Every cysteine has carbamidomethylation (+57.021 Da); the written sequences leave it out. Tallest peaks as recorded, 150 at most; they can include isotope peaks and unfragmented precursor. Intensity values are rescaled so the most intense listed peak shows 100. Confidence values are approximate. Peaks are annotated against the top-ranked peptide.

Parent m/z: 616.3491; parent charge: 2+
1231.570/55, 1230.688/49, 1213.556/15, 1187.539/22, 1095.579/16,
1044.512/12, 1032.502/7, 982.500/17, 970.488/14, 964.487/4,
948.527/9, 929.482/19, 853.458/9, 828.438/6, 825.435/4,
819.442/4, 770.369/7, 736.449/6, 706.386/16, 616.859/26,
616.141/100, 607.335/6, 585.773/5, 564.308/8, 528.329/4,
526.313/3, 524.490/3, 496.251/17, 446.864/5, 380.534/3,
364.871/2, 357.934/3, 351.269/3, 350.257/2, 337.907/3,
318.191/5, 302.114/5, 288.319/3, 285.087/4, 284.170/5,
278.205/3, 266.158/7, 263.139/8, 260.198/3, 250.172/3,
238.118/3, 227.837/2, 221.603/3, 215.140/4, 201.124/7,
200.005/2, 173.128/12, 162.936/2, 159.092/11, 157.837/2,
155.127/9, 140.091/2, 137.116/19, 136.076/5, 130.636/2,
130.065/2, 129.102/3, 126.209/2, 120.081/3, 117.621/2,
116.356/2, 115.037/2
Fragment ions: 120.08 Imm-F, 137.12 y1-H2O+, 155.13 y1+, 266.16 y2-H2O+, 284.17 y2+, 496.25 y4+, 526.31 b4+, 706.39 y6+, 736.45 b6+, 853.46 y7+, 948.53 b8+, 964.49 y8-H2O+, 982.50 y8+, 1095.58 y9+
Candidate sequences:
1. K(+8)IEFPLPDEK(+8) [near certain]
Theoretical neutral mass: 1230.6831 Da
Error: +0.5 ppm
Protein: 26S proteasome regulatory subunit 4 (PSMC1, P62191)
Protein positions: 350-359
Taxon: Homo sapiens
Precursor neutral mass: 1230.684 Da

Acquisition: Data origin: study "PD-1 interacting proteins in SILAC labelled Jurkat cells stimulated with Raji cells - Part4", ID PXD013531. Derived from Homo sapiens. Sample conditions: strain: Jurkat T cells with heavy-labelled Raji B cells; material: PD-1-OST affinity-purified complexes from cell lysate; extract: Strep-Tactin affinity purification. Proteins were proteolysed with trypsin. Instrument of acquisition: Orbitrap Fusion Lumos. These are deconvoluted peaks, so an ion of higher charge, the precursor included, can appear at its 1+ m/z.